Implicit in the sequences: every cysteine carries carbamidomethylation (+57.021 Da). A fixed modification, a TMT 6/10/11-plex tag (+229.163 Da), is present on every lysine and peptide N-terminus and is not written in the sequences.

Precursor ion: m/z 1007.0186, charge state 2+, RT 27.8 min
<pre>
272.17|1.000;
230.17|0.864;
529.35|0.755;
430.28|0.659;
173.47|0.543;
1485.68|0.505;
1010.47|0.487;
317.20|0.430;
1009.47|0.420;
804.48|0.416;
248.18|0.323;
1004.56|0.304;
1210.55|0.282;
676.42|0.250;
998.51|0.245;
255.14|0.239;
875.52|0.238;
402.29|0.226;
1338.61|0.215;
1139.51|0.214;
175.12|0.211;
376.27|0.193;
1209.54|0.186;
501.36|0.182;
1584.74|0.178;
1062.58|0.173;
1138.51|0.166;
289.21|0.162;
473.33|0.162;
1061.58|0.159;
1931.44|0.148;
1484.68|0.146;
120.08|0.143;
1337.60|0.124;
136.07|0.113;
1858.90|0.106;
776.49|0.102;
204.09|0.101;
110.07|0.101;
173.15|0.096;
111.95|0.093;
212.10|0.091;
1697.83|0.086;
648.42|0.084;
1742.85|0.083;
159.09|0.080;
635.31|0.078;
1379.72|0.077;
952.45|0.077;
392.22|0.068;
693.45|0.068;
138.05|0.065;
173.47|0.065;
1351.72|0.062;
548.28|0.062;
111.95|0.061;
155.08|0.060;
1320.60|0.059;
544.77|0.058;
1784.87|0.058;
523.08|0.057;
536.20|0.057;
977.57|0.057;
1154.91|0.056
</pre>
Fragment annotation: immonium F 120.08, immonium Y 136.07, GP internal 155.08, y1 175.12, GPG internal 212.10, cleaved tag 230.17, y2-17 255.14, y2 272.17, a1 289.21, b1 317.20, a2 402.29, b2 430.28, a3 501.36, b3 529.35, y4 548.28, y5 635.31, a4 648.42, b4 676.42, a5 776.49, b5 804.48, b6 875.52, y8 952.45, parent-17^2+ 998.51, b7 1004.56, y9 1009.47, y9 isotope 1010.47, b8 1061.58, b8 isotope 1062.58, y10 1138.51, y10 isotope 1139.51, y11 1209.54, y12 1337.60, y13 1484.68
Match: SLVFQAEGPGYSFEPR
Confidence: confident
Not ruled out: none in contention
Calculated monoisotopic mass: 2012.0206 Da | Mass error: +1.0 ppm | Explained intensity: 69% | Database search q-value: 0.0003 | From protein: Mannan endo-1,6-alpha-mannosidase (CTHT_0000200, G0RXS3) | Organism: Chaetomium thermophilum | Measured neutral mass: 2012.023 Da | Residues the ladder does not order: P9-Y11, F13-E14

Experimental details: The sample was taken from Thermochaetoides thermophila. Sample details: strain: CGMCC 3.17990; material: mycelium; medium: CCM medium; time: 3 days growth; temperature: 30, 50 and 55 °C mixed in one TMT set; fraction: 6. The peptides come from proteins digested with trypsin. Peptides were fragmented with HCD and the spectra were recorded on Q Exactive Plus.